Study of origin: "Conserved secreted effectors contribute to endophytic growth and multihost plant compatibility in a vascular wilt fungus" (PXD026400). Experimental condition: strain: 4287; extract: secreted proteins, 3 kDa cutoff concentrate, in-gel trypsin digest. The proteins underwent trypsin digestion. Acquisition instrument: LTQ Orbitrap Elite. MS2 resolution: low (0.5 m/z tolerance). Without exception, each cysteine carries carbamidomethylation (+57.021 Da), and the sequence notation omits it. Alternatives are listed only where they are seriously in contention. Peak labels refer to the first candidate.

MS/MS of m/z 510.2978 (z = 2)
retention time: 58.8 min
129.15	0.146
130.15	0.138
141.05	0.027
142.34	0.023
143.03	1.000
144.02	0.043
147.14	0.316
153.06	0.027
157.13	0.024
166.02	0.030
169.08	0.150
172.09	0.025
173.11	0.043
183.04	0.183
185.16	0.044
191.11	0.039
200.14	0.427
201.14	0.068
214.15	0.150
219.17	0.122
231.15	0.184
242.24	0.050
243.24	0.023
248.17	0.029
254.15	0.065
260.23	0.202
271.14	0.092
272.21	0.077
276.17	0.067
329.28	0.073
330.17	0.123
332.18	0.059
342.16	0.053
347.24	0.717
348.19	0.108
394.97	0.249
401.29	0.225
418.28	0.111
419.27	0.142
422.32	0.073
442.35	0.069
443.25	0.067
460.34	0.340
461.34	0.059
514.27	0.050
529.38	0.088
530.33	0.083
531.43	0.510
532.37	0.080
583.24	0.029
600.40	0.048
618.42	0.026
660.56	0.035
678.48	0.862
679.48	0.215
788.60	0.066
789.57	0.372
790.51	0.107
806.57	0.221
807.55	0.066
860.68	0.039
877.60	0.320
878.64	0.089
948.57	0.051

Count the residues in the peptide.
Residue count: 10.

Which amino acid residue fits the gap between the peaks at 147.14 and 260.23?
Delta = 113.09; match: leucine or isoleucine (L/I) (residue mass 113.08).

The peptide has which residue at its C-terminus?
Lysine [K].

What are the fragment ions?
ion	m/z
y(1)	147.14
y(2)	260.23
y(3)	347.24
y(4)	460.34
y(5)	531.43
y(6)	678.48
y(7)	806.57
y(8)	877.60
y(9)	948.57
b(2)	143.03
b(3)	214.15
b(4)	342.16
y(1)-H2O	129.15
y(2)-H2O	242.24
y(3)-H2O	329.28
y(3)-NH3	330.17
y(4)-H2O	442.35
y(5)-NH3	514.27
y(7)-H2O^2	394.97
y(5) 13C	532.37
y(6) 13C	679.48
y(7) 13C	807.55
y(8) 13C	878.64

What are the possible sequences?
AAAQFALSLK
Conf.: near certain, 99%
Could also be: none found